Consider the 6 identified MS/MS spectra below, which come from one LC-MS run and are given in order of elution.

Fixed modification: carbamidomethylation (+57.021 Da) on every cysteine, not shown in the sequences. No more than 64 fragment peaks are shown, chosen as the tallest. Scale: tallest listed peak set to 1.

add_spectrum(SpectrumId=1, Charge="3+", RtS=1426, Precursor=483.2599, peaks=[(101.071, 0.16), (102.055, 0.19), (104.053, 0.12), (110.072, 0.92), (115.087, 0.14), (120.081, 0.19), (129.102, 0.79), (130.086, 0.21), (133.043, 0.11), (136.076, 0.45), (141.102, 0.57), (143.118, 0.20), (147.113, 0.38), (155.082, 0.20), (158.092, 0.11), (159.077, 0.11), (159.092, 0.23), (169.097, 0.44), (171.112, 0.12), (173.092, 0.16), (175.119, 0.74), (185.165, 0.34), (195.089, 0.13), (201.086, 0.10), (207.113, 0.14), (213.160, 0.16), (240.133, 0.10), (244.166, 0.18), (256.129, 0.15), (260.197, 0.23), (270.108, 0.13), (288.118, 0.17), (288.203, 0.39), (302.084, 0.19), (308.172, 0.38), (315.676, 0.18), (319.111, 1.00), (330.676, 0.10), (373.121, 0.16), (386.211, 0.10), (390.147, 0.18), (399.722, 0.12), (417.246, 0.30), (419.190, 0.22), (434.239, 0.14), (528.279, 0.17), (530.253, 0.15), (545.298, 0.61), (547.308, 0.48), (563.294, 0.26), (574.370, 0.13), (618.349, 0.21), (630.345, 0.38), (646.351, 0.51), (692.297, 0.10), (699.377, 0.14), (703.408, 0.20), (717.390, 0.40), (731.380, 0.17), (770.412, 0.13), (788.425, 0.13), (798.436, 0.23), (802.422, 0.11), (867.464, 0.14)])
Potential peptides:
1. IGHPGTPAATQELR [almost certain, 99%]
Labelled peaks: immonium H at 110.072, y1 at 175.119, y4 at 545.298, y5 at 646.351, y6 at 717.390, y2 at 288.203, b3 at 308.172, y3 at 417.246, b6 at 563.294, a2 at 143.118, immonium E at 102.055, b8 at 731.380, y4-17 at 528.279, immonium Q at 101.071, internal-PGT at 256.129, y6-18 at 699.377, y8-18^2 at 434.239, y8-18 at 867.464, y7-18 at 770.412, y7 at 788.425, b2 at 171.112, y1-17 at 158.092, b9 at 802.422, b7^2 at 330.676, internal-PAA at 240.133

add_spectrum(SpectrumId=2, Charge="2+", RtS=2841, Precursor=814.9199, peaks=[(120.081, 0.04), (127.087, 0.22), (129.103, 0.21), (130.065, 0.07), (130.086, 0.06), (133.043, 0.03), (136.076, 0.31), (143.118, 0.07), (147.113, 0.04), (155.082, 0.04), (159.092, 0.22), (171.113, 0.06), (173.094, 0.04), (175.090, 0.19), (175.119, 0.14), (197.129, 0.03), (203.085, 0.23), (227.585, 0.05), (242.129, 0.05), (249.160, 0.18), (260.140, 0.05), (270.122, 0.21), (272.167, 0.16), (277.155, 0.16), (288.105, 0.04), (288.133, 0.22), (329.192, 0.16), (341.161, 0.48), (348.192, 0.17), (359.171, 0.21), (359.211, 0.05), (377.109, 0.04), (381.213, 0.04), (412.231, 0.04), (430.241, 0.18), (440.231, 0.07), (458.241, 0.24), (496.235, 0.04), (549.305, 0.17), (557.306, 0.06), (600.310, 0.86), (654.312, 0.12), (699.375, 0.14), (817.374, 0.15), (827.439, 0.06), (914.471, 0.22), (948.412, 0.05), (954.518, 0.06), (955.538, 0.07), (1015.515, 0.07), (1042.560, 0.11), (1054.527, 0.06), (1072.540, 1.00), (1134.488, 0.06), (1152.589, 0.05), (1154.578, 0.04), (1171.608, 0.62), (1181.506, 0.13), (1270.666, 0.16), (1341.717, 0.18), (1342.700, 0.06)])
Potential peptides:
1. WTAVVGTSQVPSSPGR [almost certain, 99%]
Labelled peaks: y11 at 1072.540, y6 at 600.310, y12 at 1171.608, b3-18 at 341.161, b4 at 458.241, immonium W at 159.092, y9 at 914.471, b2 at 288.133, internal-PG-28 at 127.087, b2-18 at 270.122, b3 at 359.171, y14 at 1341.717, y13 at 1270.666, y3 at 329.192, y7 at 699.375, y1 at 175.119, b4-18 at 440.231, y10 at 1015.515, internal-AV-28 at 143.118, b5 at 557.306, internal-AV at 171.113, y8 at 827.439, y11-18 at 1054.527, a2 at 260.140, y12-17 at 1154.578, internal-TA at 173.094, internal-PG at 155.082, internal-VP at 197.129
Likely co-fragmented peptide: AMAGYDAMYGTDYAK, charge 2, m/z 814.34; its peaks: y1 at 147.113, b2 at 203.085, y3 at 381.213, y6 at 654.312, y7 at 817.374, y8 at 948.412

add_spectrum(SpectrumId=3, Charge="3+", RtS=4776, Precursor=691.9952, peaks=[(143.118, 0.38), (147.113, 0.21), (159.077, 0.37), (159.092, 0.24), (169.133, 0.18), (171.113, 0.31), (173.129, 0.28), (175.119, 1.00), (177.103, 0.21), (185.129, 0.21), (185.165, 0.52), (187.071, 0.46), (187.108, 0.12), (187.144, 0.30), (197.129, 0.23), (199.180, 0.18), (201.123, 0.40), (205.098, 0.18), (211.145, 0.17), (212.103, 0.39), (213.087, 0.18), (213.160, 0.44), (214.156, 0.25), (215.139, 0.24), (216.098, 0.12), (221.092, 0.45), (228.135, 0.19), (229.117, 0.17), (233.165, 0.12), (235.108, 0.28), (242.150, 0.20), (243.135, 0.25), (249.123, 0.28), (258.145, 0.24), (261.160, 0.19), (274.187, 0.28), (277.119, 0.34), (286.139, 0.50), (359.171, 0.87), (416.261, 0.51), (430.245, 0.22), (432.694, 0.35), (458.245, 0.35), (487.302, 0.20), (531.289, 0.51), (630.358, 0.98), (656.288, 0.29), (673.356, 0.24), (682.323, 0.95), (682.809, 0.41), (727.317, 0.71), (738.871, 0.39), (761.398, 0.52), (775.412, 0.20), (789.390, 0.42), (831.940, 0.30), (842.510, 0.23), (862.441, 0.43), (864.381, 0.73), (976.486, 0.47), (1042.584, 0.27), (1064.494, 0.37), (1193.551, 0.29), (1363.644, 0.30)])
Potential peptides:
1. YGFETLGLESLHASCFSR [almost certain, 99%]
Labelled peaks: y1 at 175.119, y12^2 at 682.323, y7 at 864.381, y6 at 727.317, b2 at 221.092, y14^2 at 789.390, y13^2 at 738.871, y9 at 1064.494, y7^2 at 432.694, y12 at 1363.644, y5 at 656.288, y10 at 1193.551

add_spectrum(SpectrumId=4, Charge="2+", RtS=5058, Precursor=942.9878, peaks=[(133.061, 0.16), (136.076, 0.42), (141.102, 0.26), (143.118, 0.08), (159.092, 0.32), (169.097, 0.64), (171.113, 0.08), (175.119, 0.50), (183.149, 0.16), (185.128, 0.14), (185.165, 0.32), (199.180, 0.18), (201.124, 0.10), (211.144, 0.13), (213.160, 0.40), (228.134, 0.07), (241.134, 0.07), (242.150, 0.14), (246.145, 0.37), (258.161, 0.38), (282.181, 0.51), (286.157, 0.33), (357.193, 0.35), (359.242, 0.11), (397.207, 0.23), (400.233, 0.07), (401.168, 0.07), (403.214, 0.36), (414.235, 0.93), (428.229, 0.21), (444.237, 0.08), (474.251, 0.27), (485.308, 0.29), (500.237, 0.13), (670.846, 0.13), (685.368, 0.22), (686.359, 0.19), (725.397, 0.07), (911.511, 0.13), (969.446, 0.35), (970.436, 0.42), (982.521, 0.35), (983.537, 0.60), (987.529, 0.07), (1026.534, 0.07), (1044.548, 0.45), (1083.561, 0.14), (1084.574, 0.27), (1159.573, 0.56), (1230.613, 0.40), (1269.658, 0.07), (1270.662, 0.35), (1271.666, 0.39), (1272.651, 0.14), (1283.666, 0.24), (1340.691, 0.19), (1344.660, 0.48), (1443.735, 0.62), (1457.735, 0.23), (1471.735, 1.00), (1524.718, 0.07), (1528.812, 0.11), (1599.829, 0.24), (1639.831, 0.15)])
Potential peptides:
1. WVAALNADGGTELLAPMR [almost certain, 99%]
Labelled peaks: y11 at 1159.573, internal-LAP at 282.181, y1 at 175.119, y13 at 1344.660, y10 at 1044.548, y12 at 1230.613, a2 at 258.161, y3 at 403.214, b3 at 357.193, b2 at 286.157, immonium W at 159.092, y4 at 474.251, y16 at 1599.829, y14 at 1457.735, b4 at 428.229, internal-VAA at 242.150, a4 at 400.233, y9 at 987.529, y10-18 at 1026.534

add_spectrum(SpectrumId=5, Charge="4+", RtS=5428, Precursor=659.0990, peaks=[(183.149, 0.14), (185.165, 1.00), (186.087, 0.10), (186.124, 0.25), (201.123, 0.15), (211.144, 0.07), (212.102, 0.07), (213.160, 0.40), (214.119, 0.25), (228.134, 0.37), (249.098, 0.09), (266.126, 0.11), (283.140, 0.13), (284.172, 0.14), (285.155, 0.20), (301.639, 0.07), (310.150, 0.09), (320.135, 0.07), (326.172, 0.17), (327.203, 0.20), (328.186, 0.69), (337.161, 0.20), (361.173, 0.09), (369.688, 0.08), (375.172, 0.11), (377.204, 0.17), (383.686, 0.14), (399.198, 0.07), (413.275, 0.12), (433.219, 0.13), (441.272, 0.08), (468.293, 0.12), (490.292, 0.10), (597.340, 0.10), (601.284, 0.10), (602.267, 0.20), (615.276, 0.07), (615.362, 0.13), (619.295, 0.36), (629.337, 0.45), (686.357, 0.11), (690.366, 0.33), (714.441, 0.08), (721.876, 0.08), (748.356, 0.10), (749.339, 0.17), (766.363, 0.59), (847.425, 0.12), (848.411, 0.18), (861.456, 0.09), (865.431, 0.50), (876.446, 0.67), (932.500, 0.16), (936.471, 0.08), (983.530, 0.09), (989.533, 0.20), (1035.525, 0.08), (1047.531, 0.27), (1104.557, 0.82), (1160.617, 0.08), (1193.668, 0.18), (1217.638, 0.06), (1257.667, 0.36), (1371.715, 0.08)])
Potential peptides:
1. QHAPNAFVINVANPLDAM(ox)VFALHK [almost certain, 99%]
Labelled peaks: b7 at 766.363, b8 at 865.431, y11^2 at 629.337, internal-IN at 228.134, y11 at 1257.667, b6 at 619.295, y9 at 1047.531, internal-NV-28 at 186.124, internal-NV at 214.119, b3 at 337.161, b6-17 at 602.267, internal-VIN at 327.203, internal-NVA at 285.155, b8-17 at 848.411, y11-64 at 1193.668, internal-PLD at 326.172, b7-17 at 749.339, y8 at 932.500, b7^2 at 383.686, y2 at 284.172, internal-PL-28 at 183.149, internal-APN at 283.140, b8^2 at 433.219, y5 at 615.362, b8-18 at 847.425, y4 at 468.293, b7-17^2 at 375.172, y12^2 at 686.357, b2 at 266.126, b7-18 at 748.356, y11-64^2 at 597.340, internal-NA at 186.087, b6-18 at 601.284, y9-64 at 983.530, b2-17 at 249.098, b6^2 at 310.150, y13^2 at 721.876, y12 at 1371.715, y10 at 1160.617, b3-17 at 320.135, internal-NVAN at 399.198, b6-17^2 at 301.639, internal-PN at 212.102, internal-PL at 211.144
Likely co-fragmented peptide: VIDIWAEITEK, charge 2, m/z 658.86; its peaks: b2 at 213.160, b3 at 328.186, y3 at 377.204, b4 at 441.272, y6 at 690.366, y7 at 876.446, y8 at 989.533, y9 at 1104.557, y10 at 1217.638

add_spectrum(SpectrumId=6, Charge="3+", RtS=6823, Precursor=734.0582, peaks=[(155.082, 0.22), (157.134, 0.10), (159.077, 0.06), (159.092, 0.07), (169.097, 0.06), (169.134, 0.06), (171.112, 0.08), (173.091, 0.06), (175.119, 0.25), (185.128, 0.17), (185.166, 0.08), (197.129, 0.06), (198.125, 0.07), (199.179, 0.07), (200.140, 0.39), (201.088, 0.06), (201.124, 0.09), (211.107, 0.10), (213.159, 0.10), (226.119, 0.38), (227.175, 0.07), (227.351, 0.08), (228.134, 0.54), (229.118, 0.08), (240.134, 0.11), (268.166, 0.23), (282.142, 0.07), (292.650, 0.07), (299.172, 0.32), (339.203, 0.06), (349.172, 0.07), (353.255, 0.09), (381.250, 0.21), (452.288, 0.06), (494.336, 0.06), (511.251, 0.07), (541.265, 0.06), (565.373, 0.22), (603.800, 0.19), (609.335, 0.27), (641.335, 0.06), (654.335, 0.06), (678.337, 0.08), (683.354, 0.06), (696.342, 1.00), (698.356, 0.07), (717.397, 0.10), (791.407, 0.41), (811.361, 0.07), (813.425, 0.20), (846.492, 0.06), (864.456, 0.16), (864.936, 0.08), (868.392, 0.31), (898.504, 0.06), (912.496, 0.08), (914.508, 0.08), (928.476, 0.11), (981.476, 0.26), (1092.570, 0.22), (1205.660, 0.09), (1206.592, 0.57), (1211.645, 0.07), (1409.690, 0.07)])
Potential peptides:
1. NLAPGLLLAMPQLGDPNFYR [highly likely, 90%]
Labelled peaks: y5 at 696.342, y10 at 1206.592, b2 at 228.134, a2 at 200.140, internal-PQ at 226.119, b3 at 299.172, y7 at 868.392, y8 at 981.476, y1 at 175.119, internal-PGL at 268.166, internal-PG at 155.082, internal-PGLLLA at 565.373, internal-PGLL at 381.250, y10^2 at 603.800, internal-LA at 185.128, internal-LA-28 at 157.134, b2-17 at 211.107, internal-GL at 171.112, internal-PQLGD at 511.251, internal-PQ-28 at 198.125, b3-17 at 282.142, internal-LL at 227.175, internal-LL-28 at 199.179, internal-PQL at 339.203, internal-AP at 169.097, internal-PGLLL at 494.336

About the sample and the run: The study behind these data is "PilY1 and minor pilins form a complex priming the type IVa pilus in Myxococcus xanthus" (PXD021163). The analysed material came from Myxococcus xanthus DK 1622. The study asks how PilY1 and four minor pilins contribute to type IVa pilus extension in Myxococcus xanthus. Label-free proteomics was used on whole-cell extracts of cells grown on CTT agar and on pull-downs of tagged PilY1.3 or PilW3 against tagged GFP controls, to find interaction partners within the pilus machine. Experimental condition: strain: DK1622 derivative. The protein sample was treated with trypsin for digestion. The spectra were recorded on Q Exactive.